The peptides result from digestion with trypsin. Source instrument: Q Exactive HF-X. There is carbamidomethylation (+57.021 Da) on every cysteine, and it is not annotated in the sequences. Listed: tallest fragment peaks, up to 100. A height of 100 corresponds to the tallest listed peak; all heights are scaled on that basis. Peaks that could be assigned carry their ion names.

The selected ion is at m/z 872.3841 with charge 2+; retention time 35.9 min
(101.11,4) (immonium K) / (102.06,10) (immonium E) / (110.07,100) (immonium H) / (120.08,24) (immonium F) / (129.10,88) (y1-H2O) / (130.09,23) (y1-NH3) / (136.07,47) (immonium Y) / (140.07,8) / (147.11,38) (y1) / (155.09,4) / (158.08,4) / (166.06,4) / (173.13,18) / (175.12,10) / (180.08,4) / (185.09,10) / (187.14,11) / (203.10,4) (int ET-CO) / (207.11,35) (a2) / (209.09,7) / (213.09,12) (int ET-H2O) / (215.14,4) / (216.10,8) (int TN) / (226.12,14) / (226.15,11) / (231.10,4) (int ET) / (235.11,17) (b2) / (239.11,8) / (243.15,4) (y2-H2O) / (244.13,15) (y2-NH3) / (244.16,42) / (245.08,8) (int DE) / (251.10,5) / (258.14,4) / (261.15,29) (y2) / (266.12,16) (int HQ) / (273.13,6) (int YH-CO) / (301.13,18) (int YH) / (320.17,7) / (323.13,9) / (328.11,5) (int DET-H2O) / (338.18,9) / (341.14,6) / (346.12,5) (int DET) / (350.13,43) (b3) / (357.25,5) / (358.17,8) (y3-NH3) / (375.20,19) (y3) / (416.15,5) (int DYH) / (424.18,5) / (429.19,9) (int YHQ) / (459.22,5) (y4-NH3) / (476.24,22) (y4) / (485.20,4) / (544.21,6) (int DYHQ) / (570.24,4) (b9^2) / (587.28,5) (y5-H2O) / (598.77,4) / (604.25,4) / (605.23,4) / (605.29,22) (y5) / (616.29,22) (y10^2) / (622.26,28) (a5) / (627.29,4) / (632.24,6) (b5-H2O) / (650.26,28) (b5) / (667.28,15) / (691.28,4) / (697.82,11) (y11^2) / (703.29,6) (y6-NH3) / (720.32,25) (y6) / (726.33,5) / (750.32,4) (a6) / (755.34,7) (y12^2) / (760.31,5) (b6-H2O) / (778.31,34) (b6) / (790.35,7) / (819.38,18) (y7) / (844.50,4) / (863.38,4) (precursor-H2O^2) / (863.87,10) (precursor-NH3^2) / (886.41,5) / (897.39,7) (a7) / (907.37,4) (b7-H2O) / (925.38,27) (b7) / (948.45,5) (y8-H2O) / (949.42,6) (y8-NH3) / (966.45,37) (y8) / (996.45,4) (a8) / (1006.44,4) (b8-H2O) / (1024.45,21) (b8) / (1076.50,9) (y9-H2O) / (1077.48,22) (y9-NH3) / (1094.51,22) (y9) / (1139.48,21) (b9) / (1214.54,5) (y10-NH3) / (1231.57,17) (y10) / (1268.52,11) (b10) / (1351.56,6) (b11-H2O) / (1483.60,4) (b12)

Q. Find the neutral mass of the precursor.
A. The neutral mass is 1742.754 Da, from (m/z − 1.00728) × 2.

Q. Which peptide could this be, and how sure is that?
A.
#1 SFDYHQFVDETNNK (very high, 99%)

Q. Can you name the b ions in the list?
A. b2, b3, b5, b6, b7, b8, b9, b10 and b12.